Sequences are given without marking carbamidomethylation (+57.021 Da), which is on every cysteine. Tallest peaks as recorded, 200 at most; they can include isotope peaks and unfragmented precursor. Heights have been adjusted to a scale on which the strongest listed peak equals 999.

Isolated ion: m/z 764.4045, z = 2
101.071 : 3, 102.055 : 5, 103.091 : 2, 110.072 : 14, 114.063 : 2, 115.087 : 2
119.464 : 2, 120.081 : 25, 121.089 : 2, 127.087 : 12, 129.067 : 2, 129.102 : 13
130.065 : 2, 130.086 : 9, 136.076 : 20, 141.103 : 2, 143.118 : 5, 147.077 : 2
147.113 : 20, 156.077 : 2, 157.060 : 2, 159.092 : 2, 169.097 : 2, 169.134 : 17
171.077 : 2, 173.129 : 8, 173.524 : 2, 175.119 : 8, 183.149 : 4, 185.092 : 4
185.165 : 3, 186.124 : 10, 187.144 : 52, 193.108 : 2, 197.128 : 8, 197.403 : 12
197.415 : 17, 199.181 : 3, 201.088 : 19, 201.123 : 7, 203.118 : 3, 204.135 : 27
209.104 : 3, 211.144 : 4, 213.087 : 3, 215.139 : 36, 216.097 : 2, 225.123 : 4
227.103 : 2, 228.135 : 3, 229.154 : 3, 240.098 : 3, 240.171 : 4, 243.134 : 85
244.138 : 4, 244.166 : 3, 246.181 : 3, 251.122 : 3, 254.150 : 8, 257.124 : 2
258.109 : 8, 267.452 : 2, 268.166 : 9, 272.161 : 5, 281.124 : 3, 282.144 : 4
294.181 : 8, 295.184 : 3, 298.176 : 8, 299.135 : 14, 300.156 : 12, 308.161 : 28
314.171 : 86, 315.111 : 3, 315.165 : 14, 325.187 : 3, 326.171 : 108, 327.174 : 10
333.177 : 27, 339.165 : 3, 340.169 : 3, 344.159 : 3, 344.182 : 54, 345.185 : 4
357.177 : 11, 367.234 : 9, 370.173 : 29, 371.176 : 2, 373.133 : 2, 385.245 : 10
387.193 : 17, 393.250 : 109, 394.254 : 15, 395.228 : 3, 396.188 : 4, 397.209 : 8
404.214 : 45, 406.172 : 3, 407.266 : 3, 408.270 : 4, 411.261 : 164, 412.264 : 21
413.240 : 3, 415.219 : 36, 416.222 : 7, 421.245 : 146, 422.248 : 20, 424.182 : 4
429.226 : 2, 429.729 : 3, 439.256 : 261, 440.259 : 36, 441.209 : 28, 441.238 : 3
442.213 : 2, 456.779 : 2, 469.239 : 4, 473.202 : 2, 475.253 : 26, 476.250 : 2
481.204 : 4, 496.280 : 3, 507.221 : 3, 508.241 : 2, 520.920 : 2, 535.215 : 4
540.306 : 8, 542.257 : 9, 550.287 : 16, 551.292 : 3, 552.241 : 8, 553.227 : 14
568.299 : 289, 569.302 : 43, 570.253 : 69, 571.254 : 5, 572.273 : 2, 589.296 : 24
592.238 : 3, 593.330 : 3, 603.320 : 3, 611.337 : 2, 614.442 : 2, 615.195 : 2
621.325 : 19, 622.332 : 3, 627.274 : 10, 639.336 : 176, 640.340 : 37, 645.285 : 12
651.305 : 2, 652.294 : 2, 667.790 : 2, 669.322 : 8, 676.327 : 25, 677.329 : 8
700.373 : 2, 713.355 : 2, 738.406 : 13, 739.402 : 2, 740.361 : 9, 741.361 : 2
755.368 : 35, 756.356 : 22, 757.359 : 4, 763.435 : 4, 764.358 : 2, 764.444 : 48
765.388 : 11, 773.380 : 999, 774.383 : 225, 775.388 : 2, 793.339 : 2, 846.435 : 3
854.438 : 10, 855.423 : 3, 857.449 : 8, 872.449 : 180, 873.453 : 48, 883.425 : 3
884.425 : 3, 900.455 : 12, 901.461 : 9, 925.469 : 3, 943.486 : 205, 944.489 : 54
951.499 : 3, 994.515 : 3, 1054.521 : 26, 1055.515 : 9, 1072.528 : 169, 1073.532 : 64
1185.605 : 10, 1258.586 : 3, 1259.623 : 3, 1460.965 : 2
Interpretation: QLTIEAVPSNAAEGK
Confidence: almost certain
Modified residues: none
Formula: C65H110N18O24
Calculated monoisotopic mass: 1526.7940 Da
Error: +0.3 ppm
Matched intensity: 78%
Species: Homo sapiens
Stretches of unproven order: L2-T3
Peak labels: 773.380 -> y8 | 568.299 -> b5-NH3 | 439.256 -> b4-NH3 | 774.383 -> y8 M+1 | 943.486 -> y10 | 872.449 -> y9 | 639.336 -> b6-NH3 | 1072.528 -> y11 | 326.171 -> b3-NH3 | 314.171 -> int IEA | 243.134 -> int IE | 570.253 -> int PSNAAE | 1073.532 -> y11 M+1 | 344.182 -> int TIE | 944.489 -> y10 M+1 | 187.144 -> int LT-CO | 873.453 -> y9 M+1 | 404.214 -> y4 | 569.302 -> b5-NH3 M+1 | 640.340 -> b6-NH3 M+1 | 215.139 -> int LT | 440.259 -> b4-NH3 M+1 | 415.219 -> int TIEA | 755.368 -> y8-H2O | 370.173 -> int PSNA | 441.209 -> int PSNAA | 204.135 -> y2 | 333.177 -> y3 | 475.253 -> y5 | 1054.521 -> y11-H2O | 676.327 -> y7 | 589.296 -> y6 | 756.356 -> y8-NH3 | 147.113 -> y1 | 201.088 -> int EA | 387.193 -> y8²⁺ | 169.134 -> int VP-CO | 315.165 -> y3-H2O | 299.135 -> int PSN | 738.406 -> b7-NH3 | 129.102 -> y1-H2O | 300.156 -> int EAV | 854.438 -> y9-H2O | 1185.605 -> y12 | 186.124 -> y2-H2O | 327.174 -> b3-NH3 M+1 | 268.166 -> int AVP | 130.086 -> y1-NH3 | 677.329 -> y7 M+1 | 397.209 -> int EAVP | 197.128 -> int VP | 258.109 -> int AEG | 416.222 -> int TIEA M+1 | 102.055 -> immonium E | 571.254 -> int PSNAAE M+1 | 185.092 -> int PS | 345.185 -> int TIE M+1 | 757.359 -> y8-NH3 M+1 | 244.138 -> int IE M+1 | 225.123 -> b2-NH3 | 282.144 -> int EAV-H2O | 325.187 -> b3-H2O | 240.098 -> int AEG-H2O | 925.469 -> y10-H2O | 413.240 -> int IEAV | 281.124 -> int PSN-H2O | 101.071 -> a1 | 855.423 -> y9-NH3 | 344.159 -> int SNAA | 257.124 -> int NAA | 700.373 -> y14²⁺ | 371.176 -> int PSNA M+1 | 775.388 -> y8 M+2 | 442.213 -> int PSNAA M+1 | 572.273 -> y6-NH3

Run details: This one is from Homo sapiens. Experimental condition: material: saliva; clinical group: healthy; fraction: 3. The technique used to fragment the peptides was HCD.